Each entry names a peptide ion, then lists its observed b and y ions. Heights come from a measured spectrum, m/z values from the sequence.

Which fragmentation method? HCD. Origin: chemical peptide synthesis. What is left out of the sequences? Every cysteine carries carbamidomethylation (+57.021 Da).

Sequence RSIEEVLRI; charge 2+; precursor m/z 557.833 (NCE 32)
BEGIN PEAKS
{132.102, 0.097} = y1
{244.140, 0.057} = b2
{288.203, 0.124} = y2
{357.224, 0.060} = b3
{486.267, 0.206} = b4
{492.285, 1.000} = b8++
{500.355, 0.369} = y4
{615.310, 0.637} = b5
{629.398, 0.305} = y5
{714.378, 0.807} = b6
{758.441, 0.202} = y6
{827.462, 0.533} = b7
{871.525, 0.191} = y7
{958.557, 0.545} = y8
END PEAKS

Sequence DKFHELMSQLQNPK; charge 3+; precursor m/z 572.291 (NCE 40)
BEGIN PEAKS
{147.113, 1.000} = y1
{244.129, 0.129} = b2
{244.166, 0.552} = y2
{329.153, 0.182} = b5++
{358.208, 0.222} = y3
{385.695, 0.099} = b6++
{486.267, 0.139} = y4
{528.257, 0.154} = b4
{599.351, 0.205} = y5
{657.299, 0.102} = b5
{727.410, 0.083} = y6
{770.383, 0.117} = b6
{814.442, 0.205} = y7
END PEAKS

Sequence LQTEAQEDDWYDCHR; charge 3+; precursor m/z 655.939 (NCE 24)
BEGIN PEAKS
{175.119, 0.024} = y1
{236.608, 0.008} = y3++
{242.150, 0.300} = b2
{312.178, 0.006} = y2
{343.198, 0.031} = b3
{375.653, 0.011} = y5++
{468.693, 0.026} = y6++
{472.209, 0.036} = y3
{472.240, 0.008} = b4
{526.206, 0.023} = y7++
{543.277, 0.008} = b5
{583.720, 0.018} = y8++
{587.235, 0.068} = y4
{648.241, 0.042} = y9++
{712.270, 0.067} = y10++
{747.789, 0.172} = y11++
{750.299, 0.068} = y5
{812.310, 0.136} = y12++
{862.834, 1.000} = y13++
{926.863, 0.053} = y14++
{936.378, 0.043} = y6
{1030.432, 0.008} = b9
{1051.405, 0.021} = y7
{1166.432, 0.030} = y8
{1295.475, 0.020} = y9
END PEAKS

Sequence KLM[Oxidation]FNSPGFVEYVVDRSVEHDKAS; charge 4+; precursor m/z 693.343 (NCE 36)
BEGIN PEAKS
{106.050, 0.290} = y1
{177.087, 0.080} = y2
{195.114, 0.045} = b3++
{242.186, 0.109} = b2
{279.138, 0.038} = y5++
{305.182, 0.553} = y3
{325.670, 0.073} = b5++
{369.186, 0.126} = b6++
{389.222, 0.252} = b3
{417.713, 0.048} = b7++
{420.209, 0.312} = y4
{446.223, 0.121} = b8++
{447.897, 0.067} = y12+++
{502.251, 0.090} = y13+++
{514.760, 0.171} = y9++
{519.758, 0.149} = b9++
{536.290, 0.169} = b4
{545.265, 0.035} = y14+++
{557.268, 0.351} = y5
{569.292, 0.195} = b10++
{572.273, 0.126} = y10++
{578.288, 0.056} = y15+++
{621.807, 0.463} = y11++
{627.311, 0.048} = y16+++
{650.333, 0.168} = b5
{671.341, 0.616} = y12++
{678.669, 0.102} = y18+++
{715.345, 0.104} = b12++
{737.365, 0.477} = b6
{752.873, 0.794} = y13++
{764.879, 0.301} = b13++
{784.388, 0.114} = b20+++
{814.413, 0.148} = b14++
{817.394, 1.000} = y14++
{865.428, 0.066} = b22+++
{866.929, 0.444} = y15++
{891.439, 0.798} = b8
{940.463, 0.137} = y16++
{968.974, 0.195} = y17++
{1017.500, 0.060} = y18++
{1028.512, 0.093} = y9
{1038.508, 0.455} = b9
{1137.576, 0.072} = b10
END PEAKS

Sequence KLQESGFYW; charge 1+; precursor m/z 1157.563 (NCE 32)
BEGIN PEAKS
{242.186, 0.094} = b2
{368.160, 0.409} = y2
{370.245, 0.426} = b3
{499.287, 0.299} = b4
{586.320, 0.225} = b5
{643.341, 0.254} = b6
{790.409, 1.000} = b7
{953.473, 0.739} = b8
END PEAKS